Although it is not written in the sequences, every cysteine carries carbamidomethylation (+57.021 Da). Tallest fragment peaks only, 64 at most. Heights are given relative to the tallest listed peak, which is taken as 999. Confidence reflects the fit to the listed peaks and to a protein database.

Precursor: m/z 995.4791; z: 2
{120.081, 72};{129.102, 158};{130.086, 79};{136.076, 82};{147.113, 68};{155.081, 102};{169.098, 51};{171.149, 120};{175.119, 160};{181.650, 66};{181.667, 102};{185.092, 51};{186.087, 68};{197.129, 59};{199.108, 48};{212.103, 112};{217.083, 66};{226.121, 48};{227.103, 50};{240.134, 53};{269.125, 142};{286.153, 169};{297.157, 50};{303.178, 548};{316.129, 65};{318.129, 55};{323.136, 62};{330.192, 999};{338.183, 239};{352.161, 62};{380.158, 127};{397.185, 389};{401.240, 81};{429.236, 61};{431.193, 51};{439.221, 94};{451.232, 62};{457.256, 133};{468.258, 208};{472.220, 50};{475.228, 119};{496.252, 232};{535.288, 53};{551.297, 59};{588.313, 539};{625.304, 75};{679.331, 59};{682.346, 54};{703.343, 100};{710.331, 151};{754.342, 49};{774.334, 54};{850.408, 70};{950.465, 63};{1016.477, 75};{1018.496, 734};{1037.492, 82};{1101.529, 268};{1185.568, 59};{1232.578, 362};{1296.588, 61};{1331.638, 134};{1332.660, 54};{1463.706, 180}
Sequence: VVPGGGQVM[+15.9949]MPAFDIGDAGR
ID confidence: favoured, 70%
Runners-up: VVPGGGQVMM[+15.9949]PAFDIGDAGR, outside chance, 20%
Taxon: Mycobacterium tuberculosis | Neutral mass: 1988.944 Da
Ions assigned (top candidate): 120.08 imm. F, 171.15 a(2), 175.12 y(1), 212.10 internal-PGG, 269.13 internal-PGGG, 286.15 y(3)-NH3, 303.18 y(3), 397.19 internal-PGGGQ, 431.19 internal-PAFD, 475.23 y(5), 496.25 internal-PGGGQV, 588.31 y(6), 703.34 y(7), 850.41 y(8), 1018.50 y(10), 1232.58 y(12)-CH4SO, 1296.59 y(12), 1331.64 y(13)-CH4SO
Probably co-isolated: TDLVVPVTESPELSADYR [z=2] - 217.08 b(2), 338.18 y(2), 429.24 b(4), 950.47 y(8), 1037.49 y(9), 1463.71 y(13)

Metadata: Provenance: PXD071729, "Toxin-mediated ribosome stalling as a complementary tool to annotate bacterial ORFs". This sample is of Mycobacterium tuberculosis H37Rv origin. Protease for the digest: trypsin. Run on Orbitrap Eclipse.